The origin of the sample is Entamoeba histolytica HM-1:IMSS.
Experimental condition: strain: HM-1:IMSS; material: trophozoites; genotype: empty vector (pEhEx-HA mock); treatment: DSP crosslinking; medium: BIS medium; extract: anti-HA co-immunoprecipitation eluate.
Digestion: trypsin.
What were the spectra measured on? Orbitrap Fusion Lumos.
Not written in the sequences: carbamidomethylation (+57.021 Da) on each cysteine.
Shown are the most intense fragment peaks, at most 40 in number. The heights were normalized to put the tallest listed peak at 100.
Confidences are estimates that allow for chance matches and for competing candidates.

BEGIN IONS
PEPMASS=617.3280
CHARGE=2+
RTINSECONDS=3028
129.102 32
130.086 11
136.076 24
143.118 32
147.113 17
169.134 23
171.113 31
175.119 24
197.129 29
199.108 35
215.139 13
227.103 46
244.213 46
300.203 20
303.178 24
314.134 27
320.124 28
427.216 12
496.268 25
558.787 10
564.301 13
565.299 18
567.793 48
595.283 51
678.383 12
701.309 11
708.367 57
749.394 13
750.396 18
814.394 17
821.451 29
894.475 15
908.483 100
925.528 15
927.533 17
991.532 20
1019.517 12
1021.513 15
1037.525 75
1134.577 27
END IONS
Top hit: VPESLIYEQR, 99%
Molecular formula: C55H88N14O18
Calculated monoisotopic mass: 1232.6401 Da
Precursor error: +1.1 ppm
Bond coverage: 8 of 9
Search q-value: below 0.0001
Species: Entamoeba histolytica
Neutral mass: 1232.641 Da
Residues the ladder does not order: Y7-E8
Identified fragments: 136.076 is Y immonium, 169.134 is a2, 175.119 is y1, 197.129 is b2, 199.108 is internal-PE-CO, 227.103 is internal-PE, 303.178 is y2, 314.134 is internal-PES, 427.216 is internal-PESL, 558.787 is y9-H2O++, 567.793 is y9++, 595.283 is y4, 708.367 is y5, 821.451 is y6, 908.483 is y7, 1019.517 is y8-H2O, 1037.525 is y8, 1134.577 is y9